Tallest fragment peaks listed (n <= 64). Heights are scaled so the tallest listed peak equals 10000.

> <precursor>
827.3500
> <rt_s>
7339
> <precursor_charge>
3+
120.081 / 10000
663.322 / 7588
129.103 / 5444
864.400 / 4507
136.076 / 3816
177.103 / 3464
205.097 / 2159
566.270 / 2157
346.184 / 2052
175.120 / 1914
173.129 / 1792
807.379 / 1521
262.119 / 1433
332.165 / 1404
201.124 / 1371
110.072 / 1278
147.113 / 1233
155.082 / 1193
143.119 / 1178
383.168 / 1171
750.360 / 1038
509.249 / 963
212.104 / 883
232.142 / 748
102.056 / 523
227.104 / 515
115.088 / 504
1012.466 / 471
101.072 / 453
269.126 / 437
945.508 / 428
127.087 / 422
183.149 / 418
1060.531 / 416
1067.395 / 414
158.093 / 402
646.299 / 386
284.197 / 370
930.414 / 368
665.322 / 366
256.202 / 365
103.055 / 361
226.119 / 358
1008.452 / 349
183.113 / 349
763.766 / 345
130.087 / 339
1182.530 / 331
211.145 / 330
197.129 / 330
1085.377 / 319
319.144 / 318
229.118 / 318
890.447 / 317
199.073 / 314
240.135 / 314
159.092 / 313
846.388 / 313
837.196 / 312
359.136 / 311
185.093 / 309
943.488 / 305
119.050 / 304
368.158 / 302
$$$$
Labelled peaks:
| m/z | ion |
|---|---|
| 120.081 | imm. F |
| 127.087 | int(GP-CO) |
| 136.076 | imm. Y |
| 155.082 | int(GP) |
| 158.093 | y1-NH3 |
| 175.120 | y1 |
| 177.103 | int(FG-CO) |
| 185.093 | int(SP) |
| 205.097 | int(FG) |
| 212.104 | int(GGP) |
| 232.142 | y2 |
| 262.119 | int(NF) |
| 269.126 | int(GGGP) |
| 319.144 | int(GNF) |
| 332.165 | y7²⁺ |
| 346.184 | y4 |
| 383.168 | int(PGGGN) |
| 509.249 | y5 |
| 566.270 | y6 |
| 646.299 | y7-NH3 |
| 663.322 | y7 |
| 750.360 | y8 |
| 807.379 | y9 |
| 846.388 | y10-H2O |
| 864.400 | y10 |
| 1182.530 | y13 |
Potential peptides:
1) (+42.01)-FGDGYNGYGGGPGGGNFGGSPGYGGGR: highly likely
PTMs: acetylation on the N-terminus | Precursor mass error: +2.7 ppm | Share of listed intensity explained: 68% | Cleavages seen: 10 of 26 | Protein match: Heterogeneous nuclear ribonucleoproteins A2/B1 (HNRNPA2B1, P22626) | Organism: Homo sapiens | Measured neutral mass: 2479.028 Da | Order not fixed by the main ion series: F1-G14, G15-F17

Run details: Organism(s): Homo sapiens. Systematic proteome study of primary human endothelial cells and fibroblasts activated with interleukin 1-beta, fractionated into secreted, cytoplasmic and nuclear proteins to define cell type-specific inflammatory signatures. This dataset holds the nuclear protein fraction of stimulated endothelial cells (HUVEC). Recorded for this sample: strain: HUVEC (primary human umbilical vein endothelial cells); material: endothelial cells; treatment: interleukin 1-beta; extract: nuclear protein fraction; method: label-free DDA, Q Exactive. Fragmentation method: HCD.